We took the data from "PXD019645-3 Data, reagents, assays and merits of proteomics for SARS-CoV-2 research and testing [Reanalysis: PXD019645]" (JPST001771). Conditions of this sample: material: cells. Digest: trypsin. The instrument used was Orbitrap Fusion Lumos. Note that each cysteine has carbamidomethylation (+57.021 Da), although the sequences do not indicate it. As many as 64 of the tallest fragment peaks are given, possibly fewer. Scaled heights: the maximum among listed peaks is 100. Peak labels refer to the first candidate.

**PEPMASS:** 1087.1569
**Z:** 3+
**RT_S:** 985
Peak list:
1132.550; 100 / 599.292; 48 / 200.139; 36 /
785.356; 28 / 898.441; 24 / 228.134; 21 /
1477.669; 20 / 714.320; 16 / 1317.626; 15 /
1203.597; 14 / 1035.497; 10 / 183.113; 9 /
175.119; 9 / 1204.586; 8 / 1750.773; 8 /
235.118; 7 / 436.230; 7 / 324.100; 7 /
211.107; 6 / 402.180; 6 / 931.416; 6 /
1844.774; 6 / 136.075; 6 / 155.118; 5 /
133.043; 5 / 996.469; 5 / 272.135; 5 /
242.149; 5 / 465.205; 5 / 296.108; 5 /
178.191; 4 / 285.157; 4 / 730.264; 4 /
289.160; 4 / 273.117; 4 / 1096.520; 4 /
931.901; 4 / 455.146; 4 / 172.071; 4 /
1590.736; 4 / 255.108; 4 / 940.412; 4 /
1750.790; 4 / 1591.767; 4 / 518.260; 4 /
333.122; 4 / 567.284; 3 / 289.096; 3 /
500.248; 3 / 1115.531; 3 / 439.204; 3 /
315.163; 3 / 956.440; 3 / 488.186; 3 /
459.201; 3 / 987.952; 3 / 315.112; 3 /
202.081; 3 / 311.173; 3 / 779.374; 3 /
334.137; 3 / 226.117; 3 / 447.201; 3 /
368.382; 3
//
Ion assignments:
175.119	y1
289.160	y2
436.230	y3
599.292	y4
714.320	y5
785.356	y6
898.441	y7
1035.497	y8
518.260	y8²⁺
1132.550	y9
1203.597	y10
1317.626	y11
1477.669	y12
1590.736	y13
1750.773	y14
996.469	y16²⁺
1096.520	y18²⁺
228.134	b2
285.157	b3
500.248	b5
272.135	y2-NH3
1115.531	y9-NH3
931.416	y15-NH3²⁺
987.952	y16-NH3²⁺
211.107	b2-NH3
200.139	a2
172.071	int GN
202.081	int NS
235.118	int PH
242.149	int LQ
255.108	int GNT-H2O
273.117	int GNT
289.096	int QC
296.108	int CY-CO
315.112	int MNS-H2O
315.163	int NSI
324.100	int CY
333.122	int MNS
402.180	int LQC
459.201	int LCNA
133.043	immonium C(cam)
136.075	immonium Y
Candidate: NLGNTCYMNSILQCLCNAPHLADYFNR 0.99
Elemental formula: C138H211N41O43S4 | Monoisotopic mass: 3258.4467 Da | Share of listed intensity explained: 84% | Cleavages seen: 19 of 26 | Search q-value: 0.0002 | Measured neutral mass: 3258.449 Da | Order not fixed by the main ion series: N1-L2, N4-T5, C6-N9, S10-I11, L12-Q13